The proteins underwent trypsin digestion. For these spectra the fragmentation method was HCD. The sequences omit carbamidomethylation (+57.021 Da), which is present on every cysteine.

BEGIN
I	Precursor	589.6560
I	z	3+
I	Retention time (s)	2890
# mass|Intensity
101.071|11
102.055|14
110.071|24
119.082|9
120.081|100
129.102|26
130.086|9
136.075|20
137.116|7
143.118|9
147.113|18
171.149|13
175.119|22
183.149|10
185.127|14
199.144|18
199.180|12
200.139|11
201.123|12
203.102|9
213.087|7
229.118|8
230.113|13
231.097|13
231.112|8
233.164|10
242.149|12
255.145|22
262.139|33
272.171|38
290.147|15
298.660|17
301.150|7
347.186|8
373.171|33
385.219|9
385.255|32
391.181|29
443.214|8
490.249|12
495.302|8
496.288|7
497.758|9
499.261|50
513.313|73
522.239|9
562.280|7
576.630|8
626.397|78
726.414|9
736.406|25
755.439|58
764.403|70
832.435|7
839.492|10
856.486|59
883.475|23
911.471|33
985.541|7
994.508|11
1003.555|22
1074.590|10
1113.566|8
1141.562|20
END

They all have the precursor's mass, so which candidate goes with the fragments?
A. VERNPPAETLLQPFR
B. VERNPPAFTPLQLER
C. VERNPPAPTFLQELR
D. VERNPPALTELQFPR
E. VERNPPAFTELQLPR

E, peptide VERNPPAFTELQLPR.

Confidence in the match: 0.99
Identified fragments: 101.071 -> immonium Q | 102.055 -> immonium E | 120.081 -> immonium F | 175.119 -> y1 | 201.123 -> a2 | 203.102 -> internal-TE-CO | 213.087 -> internal-TE-H2O | 229.118 -> b2 | 231.097 -> internal-TE | 242.149 -> internal-LQ | 255.145 -> y2-NH3 | 272.171 -> y2 | 290.147 -> b5-NH3²⁺ | 298.660 -> b5²⁺ | 347.186 -> b6²⁺ | 385.219 -> b3 | 385.255 -> y3 | 495.302 -> y4-H2O | 496.288 -> y4-NH3 | 497.758 -> b9-H2O²⁺ | 499.261 -> b4 | 513.313 -> y4 | 562.280 -> b10-H2O²⁺ | 626.397 -> y5 | 736.406 -> a7 | 755.439 -> y6 | 764.403 -> b7 | 856.486 -> y7 | 883.475 -> a8 | 911.471 -> b8 | 985.541 -> y8-H2O | 994.508 -> b9-H2O | 1003.555 -> y8 | 1074.590 -> y9 | 1113.566 -> a10 | 1141.562 -> b10